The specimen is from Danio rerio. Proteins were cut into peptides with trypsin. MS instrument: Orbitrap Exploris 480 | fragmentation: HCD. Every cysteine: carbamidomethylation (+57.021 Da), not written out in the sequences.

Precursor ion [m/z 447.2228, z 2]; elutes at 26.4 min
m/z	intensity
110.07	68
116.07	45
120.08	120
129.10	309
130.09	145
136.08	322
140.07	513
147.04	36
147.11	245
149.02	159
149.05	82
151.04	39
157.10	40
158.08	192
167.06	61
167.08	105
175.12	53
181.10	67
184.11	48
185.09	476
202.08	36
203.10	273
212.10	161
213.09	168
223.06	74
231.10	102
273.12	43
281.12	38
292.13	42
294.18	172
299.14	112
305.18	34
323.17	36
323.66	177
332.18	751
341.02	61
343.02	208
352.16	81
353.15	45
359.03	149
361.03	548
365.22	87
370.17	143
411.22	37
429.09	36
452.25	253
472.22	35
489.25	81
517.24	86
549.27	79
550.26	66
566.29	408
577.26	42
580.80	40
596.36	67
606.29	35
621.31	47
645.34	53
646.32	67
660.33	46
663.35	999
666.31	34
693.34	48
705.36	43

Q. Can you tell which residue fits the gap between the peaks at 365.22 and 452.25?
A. Gap: 87.03 | Match: serine (S) | Residue mass: 87.03

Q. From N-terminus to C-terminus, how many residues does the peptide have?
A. The peptide is 8 residues long.

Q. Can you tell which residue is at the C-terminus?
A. It is lysine (K).

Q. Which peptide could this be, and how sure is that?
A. ETPNSAFK (very strong, 99%)

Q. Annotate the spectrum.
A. 663.35 [y6+], 332.18 [y6++], 566.29 [y5+], 129.10 [y1-H2O+], 203.10 [a2+], 452.25 [y4+], 147.11 [y1+], 323.66 [y6-NH3++], 294.18 [y2+], 213.09 [b2-H2O+], 212.10 [int(PN)], 130.09 [y1-NH3+], 370.17 [int(PNSA)], 120.08 [F immonium], 299.14 [int(PNS)], 231.10 [b2+], 365.22 [y3+], 517.24 [int(PNSAF)], 549.27 [y5-NH3+], 646.32 [y6-NH3+], 645.34 [y6-H2O+], 184.11 [int(PN-CO)], 273.12 [int(NSA)], 281.12 [int(PNS-H2O)], 202.08 [int(NS)], 323.17 [y6-H2O++]

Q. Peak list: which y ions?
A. y1, y2, y3, y4, y5 and y6.

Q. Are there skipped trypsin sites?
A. There are none.

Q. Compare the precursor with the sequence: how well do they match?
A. Computed m/z 447.2218, giving +2.2 ppm error.